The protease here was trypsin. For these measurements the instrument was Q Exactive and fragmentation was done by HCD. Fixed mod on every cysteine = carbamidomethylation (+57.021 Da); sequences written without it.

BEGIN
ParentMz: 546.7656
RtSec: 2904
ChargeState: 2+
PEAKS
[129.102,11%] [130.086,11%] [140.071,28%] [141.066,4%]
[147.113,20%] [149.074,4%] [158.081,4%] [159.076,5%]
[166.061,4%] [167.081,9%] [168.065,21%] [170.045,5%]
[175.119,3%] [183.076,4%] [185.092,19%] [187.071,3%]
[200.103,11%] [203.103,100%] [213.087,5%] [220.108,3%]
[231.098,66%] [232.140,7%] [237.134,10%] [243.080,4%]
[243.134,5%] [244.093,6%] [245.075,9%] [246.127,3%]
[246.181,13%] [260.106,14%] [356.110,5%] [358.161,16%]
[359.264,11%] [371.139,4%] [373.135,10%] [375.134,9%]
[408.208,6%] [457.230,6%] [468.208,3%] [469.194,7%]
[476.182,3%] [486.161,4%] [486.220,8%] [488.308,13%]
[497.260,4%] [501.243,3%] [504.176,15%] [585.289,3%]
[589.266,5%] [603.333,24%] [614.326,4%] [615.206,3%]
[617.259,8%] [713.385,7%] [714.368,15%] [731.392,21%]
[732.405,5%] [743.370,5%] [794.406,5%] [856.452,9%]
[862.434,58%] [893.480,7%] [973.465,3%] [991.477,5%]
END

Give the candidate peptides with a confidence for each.
TEMQDELVK (confident)

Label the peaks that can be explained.
147.113 = y1 | 246.181 = y2 | 359.264 = y3 | 488.308 = y4 | 603.333 = y5 | 731.392 = y6 | 862.434 = y7 | 991.477 = y8 | 231.098 = b2 | 129.102 = y1-H2O | 130.086 = y1-NH3 | 713.385 = y6-H2O | 714.368 = y6-NH3 | 973.465 = y8-H2O | 213.087 = b2-H2O | 203.103 = a2 | 243.134 = int EL | 244.093 = int QD | 245.075 = int DE | 260.106 = int MQ | 358.161 = int DEL | 373.135 = int QDE | 375.134 = int MQD | 457.230 = int DELV | 486.220 = int QDEL | 504.176 = int EMQD
Likely co-fragmented peptide: VHIEIGPDGR, charge 2, m/z 546.79; its peaks: 175.119 = y1 | 232.140 = y2 | 237.134 = b2 | 501.243 = y5 | 614.326 = y6 | 743.370 = y7 | 856.452 = y8